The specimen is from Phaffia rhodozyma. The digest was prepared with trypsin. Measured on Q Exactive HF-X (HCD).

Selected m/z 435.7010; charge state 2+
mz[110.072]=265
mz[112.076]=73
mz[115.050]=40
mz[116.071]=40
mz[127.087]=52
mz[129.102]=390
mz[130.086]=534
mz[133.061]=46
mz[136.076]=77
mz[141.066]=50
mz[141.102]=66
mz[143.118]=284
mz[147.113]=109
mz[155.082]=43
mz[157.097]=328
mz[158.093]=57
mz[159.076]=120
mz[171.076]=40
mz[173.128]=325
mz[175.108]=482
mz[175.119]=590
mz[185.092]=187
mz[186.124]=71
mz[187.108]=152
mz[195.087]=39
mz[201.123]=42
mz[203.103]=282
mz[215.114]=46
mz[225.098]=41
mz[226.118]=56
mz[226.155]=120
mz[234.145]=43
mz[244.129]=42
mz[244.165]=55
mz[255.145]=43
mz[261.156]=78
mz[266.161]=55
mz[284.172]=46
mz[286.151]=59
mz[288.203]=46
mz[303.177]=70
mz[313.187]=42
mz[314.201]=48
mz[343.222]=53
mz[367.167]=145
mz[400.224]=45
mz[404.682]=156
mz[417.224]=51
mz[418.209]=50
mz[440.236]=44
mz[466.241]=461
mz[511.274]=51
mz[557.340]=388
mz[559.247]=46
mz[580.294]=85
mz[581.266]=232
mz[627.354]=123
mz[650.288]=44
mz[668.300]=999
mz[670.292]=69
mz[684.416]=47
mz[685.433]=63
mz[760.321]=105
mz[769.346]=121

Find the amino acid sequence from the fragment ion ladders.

Converting the precursor at m/z 435.7010 (2+) to neutral mass gives 869.387 Da.

Here is the y series, read from the C-terminus and starting from water plus a proton (19.018):
y1 175.119: +156.101 = R
y2 303.177: +128.058 = Q
y3 466.241: +163.064 = Y
y4 581.266: +115.025 = D
y5 668.300: +87.034 = S
y6 769.346: +101.046 = T
Taking the last y ion from MH+ leaves 101.05 = T

The spectrum is assigned to TTSDYQR, calculated mass 869.388 Da.

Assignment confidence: 0.99
Assigned peaks:
imm Y 136.076
y(1)-NH3 158.093
a(2) 175.108
y(1) 175.119
b(2)-H2O 185.092
b(2) 203.103
y(2)-NH3 286.151
y(2) 303.177
y(3) 466.241
y(4) 581.266
y(5)-H2O 650.288
y(5) 668.300
y(6) 769.346